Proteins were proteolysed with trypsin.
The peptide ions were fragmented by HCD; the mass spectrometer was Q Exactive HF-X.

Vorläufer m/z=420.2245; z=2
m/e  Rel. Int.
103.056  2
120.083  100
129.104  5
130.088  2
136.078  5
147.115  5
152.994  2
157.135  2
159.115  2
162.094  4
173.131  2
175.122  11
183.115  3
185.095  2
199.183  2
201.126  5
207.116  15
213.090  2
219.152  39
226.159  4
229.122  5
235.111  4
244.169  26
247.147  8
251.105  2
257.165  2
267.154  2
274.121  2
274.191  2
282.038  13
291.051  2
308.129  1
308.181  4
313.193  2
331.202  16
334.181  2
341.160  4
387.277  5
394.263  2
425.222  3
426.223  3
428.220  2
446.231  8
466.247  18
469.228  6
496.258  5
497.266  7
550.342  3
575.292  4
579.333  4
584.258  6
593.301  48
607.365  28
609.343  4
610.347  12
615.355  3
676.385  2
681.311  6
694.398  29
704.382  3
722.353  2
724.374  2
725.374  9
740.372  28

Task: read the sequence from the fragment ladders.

The uncharged mass of the precursor at m/z 420.2245 (2+) is 838.434 Da.

y ladder from the C-terminus, baseline water + proton = 19.018:
y1 147.115: +128.097 = K
y2 244.169: +97.054 = P
y3 331.202: +87.033 = S
y4 446.231: +115.029 = D
y5 593.301: +147.070 = F
y6 740.372: +147.071 = F
Step from the last y ion to MH+: 99.07 = V

The matched peptide is VFFDSPK, calculated mass 838.423 Da.

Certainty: near certain, 99%
Peaks accounted for:
120.083  imm. F
129.104  y1-H2O+
130.088  y1-NH3+
147.115  y1+
185.095  internal SP
219.152  a2+
226.159  y2-H2O+
244.169  y2+
247.147  b2+
313.193  y3-H2O+
331.202  y3+
428.220  y4-H2O+
446.231  y4+
575.292  y5-H2O+
593.301  y5+
740.372  y6+
Looks chimeric with: RPPDLPDYMR [z=3] - y1+ 175.122, b4+ 466.247, y3+ 469.228, b5+ 579.333, y4+ 584.258, b6+ 676.385, y5+ 681.311